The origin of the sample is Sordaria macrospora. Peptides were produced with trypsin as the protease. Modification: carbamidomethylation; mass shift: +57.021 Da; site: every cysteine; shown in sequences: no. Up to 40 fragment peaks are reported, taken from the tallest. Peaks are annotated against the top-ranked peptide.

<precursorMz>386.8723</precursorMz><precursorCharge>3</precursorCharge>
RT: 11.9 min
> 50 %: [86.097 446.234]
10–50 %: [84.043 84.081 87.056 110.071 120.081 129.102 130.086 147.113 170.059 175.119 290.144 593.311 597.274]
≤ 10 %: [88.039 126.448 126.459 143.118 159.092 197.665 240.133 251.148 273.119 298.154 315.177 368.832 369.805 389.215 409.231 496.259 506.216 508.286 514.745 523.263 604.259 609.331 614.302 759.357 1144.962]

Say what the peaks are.
175.119 is y1 +R, 290.144 is y2 +D, 389.215 is y3 +V, 446.234 is y4 +G, 315.177 is b2 +KW, 614.302 is b5 +GQN, 273.119 is y2-NH3, 298.154 is b2-NH3, 597.274 is b5-NH3, 84.043 is imm(Q-NH3), 84.081 is imm(K-NH3), 87.056 is imm(N), 88.039 is imm(D), 159.092 is imm(W)

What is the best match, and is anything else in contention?
KWGQNVGVDR - 99%

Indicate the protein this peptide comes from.
Uncharacterized protein (SMACR_08587, A0A8S8ZQQ9), residues 59 to 68.

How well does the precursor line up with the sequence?
m/z calculated: 386.8720. Resulting error: +0.8 ppm.

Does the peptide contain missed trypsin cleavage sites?
1 (after K1).